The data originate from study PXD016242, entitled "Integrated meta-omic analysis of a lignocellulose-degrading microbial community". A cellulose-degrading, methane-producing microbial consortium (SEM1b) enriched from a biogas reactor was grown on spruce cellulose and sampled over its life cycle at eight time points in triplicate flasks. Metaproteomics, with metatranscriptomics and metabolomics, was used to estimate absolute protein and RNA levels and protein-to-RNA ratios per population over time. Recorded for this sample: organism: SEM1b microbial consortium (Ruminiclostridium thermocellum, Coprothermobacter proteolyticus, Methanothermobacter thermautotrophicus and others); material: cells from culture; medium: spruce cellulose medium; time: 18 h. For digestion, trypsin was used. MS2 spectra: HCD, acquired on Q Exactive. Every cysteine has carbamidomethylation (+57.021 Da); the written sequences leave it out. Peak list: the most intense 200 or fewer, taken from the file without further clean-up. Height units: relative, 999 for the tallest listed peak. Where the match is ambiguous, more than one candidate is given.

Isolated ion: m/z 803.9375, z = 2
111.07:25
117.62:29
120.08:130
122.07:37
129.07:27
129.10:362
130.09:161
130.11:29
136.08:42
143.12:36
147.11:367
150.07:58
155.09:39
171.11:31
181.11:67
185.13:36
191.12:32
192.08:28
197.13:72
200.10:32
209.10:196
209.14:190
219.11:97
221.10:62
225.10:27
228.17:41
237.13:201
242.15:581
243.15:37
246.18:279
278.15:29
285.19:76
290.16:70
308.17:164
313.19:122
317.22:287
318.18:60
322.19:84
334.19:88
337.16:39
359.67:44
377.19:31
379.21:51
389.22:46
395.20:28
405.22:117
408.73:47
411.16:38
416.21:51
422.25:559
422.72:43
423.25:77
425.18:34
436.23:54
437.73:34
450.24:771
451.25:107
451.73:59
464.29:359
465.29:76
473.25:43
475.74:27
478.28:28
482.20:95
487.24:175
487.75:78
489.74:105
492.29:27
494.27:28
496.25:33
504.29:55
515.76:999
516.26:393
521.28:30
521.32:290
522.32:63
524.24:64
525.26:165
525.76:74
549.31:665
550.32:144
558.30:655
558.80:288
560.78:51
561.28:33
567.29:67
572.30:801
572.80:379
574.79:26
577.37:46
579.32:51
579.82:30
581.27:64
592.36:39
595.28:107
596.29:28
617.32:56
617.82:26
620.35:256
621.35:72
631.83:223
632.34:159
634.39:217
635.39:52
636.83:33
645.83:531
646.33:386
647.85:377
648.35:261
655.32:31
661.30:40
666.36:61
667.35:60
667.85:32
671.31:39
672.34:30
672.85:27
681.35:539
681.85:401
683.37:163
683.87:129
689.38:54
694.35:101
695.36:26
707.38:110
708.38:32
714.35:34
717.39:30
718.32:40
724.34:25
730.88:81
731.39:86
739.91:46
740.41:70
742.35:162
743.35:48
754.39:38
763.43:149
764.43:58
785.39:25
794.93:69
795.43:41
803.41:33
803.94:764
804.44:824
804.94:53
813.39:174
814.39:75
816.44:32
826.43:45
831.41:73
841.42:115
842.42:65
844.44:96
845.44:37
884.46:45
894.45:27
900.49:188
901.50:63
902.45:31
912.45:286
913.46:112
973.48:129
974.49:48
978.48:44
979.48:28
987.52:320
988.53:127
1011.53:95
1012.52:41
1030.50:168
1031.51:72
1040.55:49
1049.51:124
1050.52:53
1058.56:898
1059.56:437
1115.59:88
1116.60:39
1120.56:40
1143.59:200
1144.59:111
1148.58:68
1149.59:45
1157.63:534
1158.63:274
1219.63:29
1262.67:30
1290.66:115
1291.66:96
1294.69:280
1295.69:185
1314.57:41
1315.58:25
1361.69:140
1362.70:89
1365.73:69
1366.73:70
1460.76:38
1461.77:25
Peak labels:
515.76 b11²⁺
1058.56 y10
804.44 precursor²⁺ M+1
572.30 b12²⁺
450.24 b5
803.94 precursor²⁺
549.31 b6
242.15 b3
422.25 a5
681.35 b14²⁺
1157.63 y11
645.83 b13²⁺
1059.56 y10 M+1
681.85 b14²⁺ M+1
516.26 b11²⁺ M+1
646.33 b13²⁺ M+1
572.80 b12²⁺ M+1
647.85 y12²⁺
147.11 y1
129.10 y1-H2O
464.29 y4
987.52 y9
521.32 a6
317.22 y3
1294.69 y12
246.18 y2
1158.63 y11 M+1
648.35 y12²⁺ M+1
620.35 b7
634.39 y6
237.13 internal HV
1143.59 b12
209.10 internal AH
209.14 internal HV-CO
900.49 y8
1295.69 y12 M+1
487.24 b10²⁺
1030.50 b11
308.17 internal AHV
683.37 y13²⁺
130.09 y1-NH3
763.43 y7
550.32 b6 M+1
1361.69 b14
120.08 imm. F
683.87 y13²⁺ M+1
973.48 b10
988.53 y9 M+1
313.19 b4
1290.66 b13
1144.59 b12 M+1
707.38 b8
451.25 b5 M+1
219.11 internal FA
844.44 b9
1291.66 b13 M+1
1362.70 b14 M+1
1115.59 a12
731.39 b15²⁺ M+1
322.19 internal LAH
730.88 b15²⁺
487.75 b10²⁺ M+1
423.25 a5 M+1
465.29 y4 M+1
285.19 a4
1031.51 b11 M+1
621.35 b7 M+1
1366.73 y13 M+1
740.41 y14²⁺ M+1
1365.73 y13
794.93 precursor-H2O²⁺
181.11 internal AH-CO
901.50 y8 M+1
522.32 a6 M+1
318.18 internal GIF
764.43 y7 M+1
689.38 b8-H2O
804.94 precursor²⁺ M+2
635.39 y6 M+1
379.21 internal AHVA
579.32 y11²⁺
1040.55 y10-H2O
974.49 b10 M+1
577.37 y5
389.22 internal GIFA
739.91 y14²⁺
826.43 b9-H2O
422.72 b9²⁺
228.17 y2-H2O
795.43 precursor-H2O²⁺ M+1
592.36 a7
1116.60 a12 M+1
1460.76 b15
411.16 internal SHEG
243.15 b3 M+1
845.44 b9 M+1
185.13 internal AL
143.12 internal VA-CO
425.18 internal ASHE
636.83 b13-H2O²⁺
708.38 b8 M+1
191.12 internal FA-CO
816.44 a9
171.11 internal VA
672.34 b14-H2O²⁺
1262.67 a13
579.82 y11²⁺ M+1
130.11 y1-H2O M+1
494.27 y9²⁺
395.20 internal HVAS
129.07 b2
672.85 b14-H2O²⁺ M+1
225.10 internal SH
1461.77 b15 M+1
Hits: {"GALAHVASHEGIFAVK": 0.99}
Modifications: none
Elemental formula: C73H115N21O20
Calculated monoisotopic mass: 1605.8627 Da
Mass error: -1.4 ppm
Matched intensity: 78%
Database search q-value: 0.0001
Protein: Dihydrolipoyl dehydrogenase (lpdA, B5Y9P9)
Protein's organism: Coprothermobacter proteolyticus
Measured neutral mass: 1605.860 Da